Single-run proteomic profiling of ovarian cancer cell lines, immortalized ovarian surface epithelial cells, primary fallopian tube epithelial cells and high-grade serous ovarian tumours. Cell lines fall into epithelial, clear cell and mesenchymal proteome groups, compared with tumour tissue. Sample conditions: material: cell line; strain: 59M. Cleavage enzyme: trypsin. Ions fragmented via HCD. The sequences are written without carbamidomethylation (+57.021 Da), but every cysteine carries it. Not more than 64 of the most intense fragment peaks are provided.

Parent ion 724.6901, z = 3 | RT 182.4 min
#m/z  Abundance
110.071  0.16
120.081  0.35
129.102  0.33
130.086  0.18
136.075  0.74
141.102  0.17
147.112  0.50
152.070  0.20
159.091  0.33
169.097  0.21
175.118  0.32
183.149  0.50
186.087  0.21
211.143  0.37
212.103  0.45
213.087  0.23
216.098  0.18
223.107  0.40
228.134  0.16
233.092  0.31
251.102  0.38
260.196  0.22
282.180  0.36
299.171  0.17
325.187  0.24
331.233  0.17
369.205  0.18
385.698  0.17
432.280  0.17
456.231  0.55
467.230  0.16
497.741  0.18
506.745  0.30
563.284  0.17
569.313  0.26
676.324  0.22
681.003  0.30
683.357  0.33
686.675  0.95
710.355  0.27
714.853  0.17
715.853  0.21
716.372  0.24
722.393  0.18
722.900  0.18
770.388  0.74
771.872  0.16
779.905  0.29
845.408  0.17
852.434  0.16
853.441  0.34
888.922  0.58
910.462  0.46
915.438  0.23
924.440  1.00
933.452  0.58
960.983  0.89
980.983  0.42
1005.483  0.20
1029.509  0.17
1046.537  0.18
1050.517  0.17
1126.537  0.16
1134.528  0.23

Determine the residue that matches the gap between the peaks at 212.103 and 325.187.
Gap of 113.084 observed, consistent with residue mass 113.084 for leucine or isoleucine (L/I).

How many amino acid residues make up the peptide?
20 residues.

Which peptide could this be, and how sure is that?
* (+43.01)-APLASFNHSSALYSNLSGHR 99%

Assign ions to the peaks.
175.118 y1, 456.231 y4, 569.313 y5, 683.357 y6, 770.388 y7, 385.698 y7++, 933.452 y8, 467.230 y8++, 1046.537 y9, 714.853 y13++, 771.872 y14++, 845.408 y15++, 888.922 y16++, 924.440 y17++, 980.983 y18++, 1029.509 y19++, 686.675 y19+++, 212.103 b2, 325.187 b3, 915.438 y8-H2O, 183.149 int PL-CO, 211.143 int PL, 223.107 int YS-CO, 228.134 int NL, 233.092 int YS-H2O, 251.102 int YS, 282.180 int PLA, 110.071 imm H, 120.081 imm F, 136.075 imm Y